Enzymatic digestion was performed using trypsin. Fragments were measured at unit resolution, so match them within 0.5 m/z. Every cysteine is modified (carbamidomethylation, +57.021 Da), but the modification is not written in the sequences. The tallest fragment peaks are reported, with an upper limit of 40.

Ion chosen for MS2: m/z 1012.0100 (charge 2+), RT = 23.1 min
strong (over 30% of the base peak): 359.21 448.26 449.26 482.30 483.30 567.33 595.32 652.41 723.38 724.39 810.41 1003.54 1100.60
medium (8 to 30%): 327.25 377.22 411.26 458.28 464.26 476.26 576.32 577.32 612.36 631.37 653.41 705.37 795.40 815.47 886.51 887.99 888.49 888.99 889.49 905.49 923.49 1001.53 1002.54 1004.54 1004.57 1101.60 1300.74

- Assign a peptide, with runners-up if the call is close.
  FTQAFQSIVDAYGIATYK, 99%

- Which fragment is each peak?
  359.21 is b3-H2O, 377.22 is b3, 411.26 is y3, 448.26 is b4, 449.26 is b4 iso1, 464.26 is y4-H2O, 482.30 is y4, 483.30 is y4 iso1, 567.33 is a5, 577.32 is b5-H2O or y5-H2O, 595.32 is b5 or y5, 652.41 is y6, 653.41 is y6 iso1, 705.37 is b6-H2O, 723.38 is b6, 724.39 is b6 iso1, 810.41 is b7, 815.47 is y7, 886.51 is y8, 887.99 is y16(2+), 905.49 is b8-H2O, 923.49 is b8, 1001.53 is y9, 1002.54 is y9 iso1, 1100.60 is y10, 1101.60 is y10 iso1, 1300.74 is y12

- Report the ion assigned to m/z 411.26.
  The m/z 411.26 peak is y3, meaning the last 3 residues (TYK), charge 1+.

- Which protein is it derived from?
  V-type proton ATPase subunit a, Golgi isoform (STV1, P37296), residues 432 to 449.